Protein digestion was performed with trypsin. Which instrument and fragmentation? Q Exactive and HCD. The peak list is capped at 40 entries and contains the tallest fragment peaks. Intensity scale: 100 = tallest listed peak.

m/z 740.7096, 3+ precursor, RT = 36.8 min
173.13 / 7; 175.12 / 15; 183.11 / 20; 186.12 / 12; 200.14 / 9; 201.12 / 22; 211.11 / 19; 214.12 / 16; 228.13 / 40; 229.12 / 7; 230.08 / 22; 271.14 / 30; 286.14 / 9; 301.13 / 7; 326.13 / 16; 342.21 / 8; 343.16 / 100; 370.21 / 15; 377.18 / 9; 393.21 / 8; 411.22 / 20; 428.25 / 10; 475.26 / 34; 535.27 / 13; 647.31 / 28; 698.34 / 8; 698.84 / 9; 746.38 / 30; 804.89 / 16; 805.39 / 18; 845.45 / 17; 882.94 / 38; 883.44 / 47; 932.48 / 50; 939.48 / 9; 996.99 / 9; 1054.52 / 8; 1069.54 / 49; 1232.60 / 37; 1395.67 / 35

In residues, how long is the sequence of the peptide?
Residues: 20.

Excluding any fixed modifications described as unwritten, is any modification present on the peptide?
Nope.

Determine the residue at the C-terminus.
Arginine [R].

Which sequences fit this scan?
#1 LNDIGVNVYYHSVVGDNSVR (confident)

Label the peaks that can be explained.
175.12 (y1), 475.26 (y4), 647.31 (y6), 746.38 (y7), 845.45 (y8), 932.48 (y9), 1069.54 (y10), 535.27 (y10++), 1232.60 (y11), 1395.67 (y12), 698.34 (y12++), 804.89 (y14++), 882.94 (y16++), 939.48 (y17++), 996.99 (y18++), 228.13 (b2), 343.16 (b3), 211.11 (b2-NH3), 326.13 (b3-NH3), 200.14 (a2), 186.12 (internal VN-CO), 201.12 (internal DI-CO), 214.12 (internal VN), 229.12 (internal DI), 230.08 (internal ND), 271.14 (internal GVN), 286.14 (internal DIG), 301.13 (internal YH), 370.21 (internal GVNV), 377.18 (internal NVY), 698.84 (y12++ isotope), 805.39 (y14++ isotope), 883.44 (y16++ isotope)

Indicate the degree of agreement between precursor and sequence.
Using the theoretical m/z of 740.7063, one obtains an error of +4.4 ppm.